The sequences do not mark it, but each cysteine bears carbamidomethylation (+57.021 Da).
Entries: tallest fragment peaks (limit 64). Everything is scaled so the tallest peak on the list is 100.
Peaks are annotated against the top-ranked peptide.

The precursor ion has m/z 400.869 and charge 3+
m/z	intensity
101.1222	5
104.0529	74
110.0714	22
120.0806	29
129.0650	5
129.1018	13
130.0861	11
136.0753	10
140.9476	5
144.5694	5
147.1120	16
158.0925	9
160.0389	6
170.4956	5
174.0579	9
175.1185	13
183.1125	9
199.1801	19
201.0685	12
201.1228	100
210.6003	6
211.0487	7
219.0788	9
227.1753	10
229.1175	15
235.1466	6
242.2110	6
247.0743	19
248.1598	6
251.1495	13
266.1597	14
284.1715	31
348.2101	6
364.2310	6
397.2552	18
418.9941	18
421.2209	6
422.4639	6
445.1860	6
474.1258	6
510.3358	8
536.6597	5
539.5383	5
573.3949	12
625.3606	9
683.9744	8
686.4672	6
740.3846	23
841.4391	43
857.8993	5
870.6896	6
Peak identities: 104.0529 M immonium, 110.0714 H immonium, 129.1018 y1-H2O, 130.0861 y1-NH3, 147.1120 y1, 219.0788 a2, 247.0743 b2, 266.1597 y2-H2O, 284.1715 y2, 364.2310 int(LLH), 397.2552 y3, 421.2209 y7++, 510.3358 y4, 625.3606 y5, 740.3846 y6, 841.4391 y7
Candidates:
1. MDLTDDLLHK - firm
Chemical formula: C51H85N13O18S
Intensity explained: 45%
Bond coverage: 8 of 9
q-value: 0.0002
Precursor neutral mass: 1199.585 Da
Order not shown by the fragments: M1-D2

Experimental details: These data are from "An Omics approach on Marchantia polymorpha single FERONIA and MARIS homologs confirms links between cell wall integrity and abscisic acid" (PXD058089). The sample was obtained from Marchantia polymorpha. Sample conditions: run type: fraction series; material: thallus with rhizoids; pooled conditions: Tak-1, Tak-2, Mpfer-1, Mpmri-1; extract: strong cation exchange fractionation; fraction: SCX fraction 7. Digestion was done with trypsin. The instrument in this experiment was Q Exactive Plus; ions were fragmented by HCD.